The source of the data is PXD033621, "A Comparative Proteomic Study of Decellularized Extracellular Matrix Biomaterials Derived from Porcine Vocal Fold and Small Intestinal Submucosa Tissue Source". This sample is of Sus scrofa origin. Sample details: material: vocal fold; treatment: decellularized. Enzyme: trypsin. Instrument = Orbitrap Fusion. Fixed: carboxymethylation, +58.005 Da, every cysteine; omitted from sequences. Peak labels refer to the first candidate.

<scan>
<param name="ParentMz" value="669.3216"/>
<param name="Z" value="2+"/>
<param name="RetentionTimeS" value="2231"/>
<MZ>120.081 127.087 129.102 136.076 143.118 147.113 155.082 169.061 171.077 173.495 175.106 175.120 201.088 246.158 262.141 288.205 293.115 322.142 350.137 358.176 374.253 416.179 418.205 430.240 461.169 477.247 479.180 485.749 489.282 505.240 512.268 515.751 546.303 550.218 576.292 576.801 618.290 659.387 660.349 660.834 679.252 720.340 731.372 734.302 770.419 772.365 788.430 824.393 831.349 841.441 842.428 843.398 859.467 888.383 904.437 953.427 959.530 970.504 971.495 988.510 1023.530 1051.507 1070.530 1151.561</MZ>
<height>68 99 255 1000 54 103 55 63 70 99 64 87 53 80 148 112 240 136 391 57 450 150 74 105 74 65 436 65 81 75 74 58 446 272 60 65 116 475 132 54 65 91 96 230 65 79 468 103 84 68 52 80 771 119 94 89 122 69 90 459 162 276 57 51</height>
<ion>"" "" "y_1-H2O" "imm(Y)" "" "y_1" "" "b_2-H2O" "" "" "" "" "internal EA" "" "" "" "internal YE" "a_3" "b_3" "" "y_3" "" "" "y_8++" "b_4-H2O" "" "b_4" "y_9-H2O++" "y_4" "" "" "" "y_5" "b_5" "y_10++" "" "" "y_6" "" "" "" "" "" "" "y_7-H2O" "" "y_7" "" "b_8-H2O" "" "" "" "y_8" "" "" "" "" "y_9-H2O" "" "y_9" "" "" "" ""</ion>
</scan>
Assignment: [Formyl]-SAYEAELGDARK
Probability: 90%
Chemical formula: C56H88N16O22
Precursor error: +2.0 ppm
Backbone bonds with an ion: 9 of 11
Observed mass: 1336.629 Da
Order not shown by the fragments: S1-A2, A10-R11